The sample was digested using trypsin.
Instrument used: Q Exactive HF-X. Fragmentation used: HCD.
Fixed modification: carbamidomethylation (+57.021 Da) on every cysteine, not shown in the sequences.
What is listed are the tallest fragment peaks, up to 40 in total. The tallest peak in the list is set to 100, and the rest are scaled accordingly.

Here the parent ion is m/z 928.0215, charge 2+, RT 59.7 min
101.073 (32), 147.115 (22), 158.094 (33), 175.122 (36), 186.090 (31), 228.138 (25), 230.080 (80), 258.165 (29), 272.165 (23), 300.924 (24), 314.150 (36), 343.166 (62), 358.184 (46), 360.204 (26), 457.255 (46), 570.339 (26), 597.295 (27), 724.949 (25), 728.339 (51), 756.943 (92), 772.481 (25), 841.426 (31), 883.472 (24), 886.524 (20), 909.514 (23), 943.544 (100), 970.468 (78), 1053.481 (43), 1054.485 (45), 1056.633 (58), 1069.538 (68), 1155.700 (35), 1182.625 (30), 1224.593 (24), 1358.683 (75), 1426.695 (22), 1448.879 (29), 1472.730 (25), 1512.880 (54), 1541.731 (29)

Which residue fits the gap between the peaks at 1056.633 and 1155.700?
A difference of 99.067 is observed; it matches valine (V), residue mass 99.068.

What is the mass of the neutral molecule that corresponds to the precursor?
1854.028 Da [(m/z − 1.00728) × 2].

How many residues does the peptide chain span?
The peptide has 17 residues.

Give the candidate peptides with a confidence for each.
NDIPLM(ox)VLGNGSNLIIR - 0.99

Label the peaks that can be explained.
y1-NH3 158.094
y1 175.122
b2 230.080
b3 343.166
internal PLM(ox) 358.184
internal PLM(ox)V 457.255
internal PLM(ox)VL 570.339
y14-CH4SO 2+ 724.949
y14 2+ 756.943
y7 772.481
y8 886.524
y9 943.544
y10 1056.633
y11 1155.700
y14-CH4SO 1448.879
y14 1512.880

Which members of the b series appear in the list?
b2 and b3.

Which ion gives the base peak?
The ion observed at m/z 943.544 is y9. It represents the last 9 residues (GNGSNLIIR), charge 1+.

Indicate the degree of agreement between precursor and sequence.
Using the theoretical m/z of 928.0089, one obtains an error of +13.5 ppm.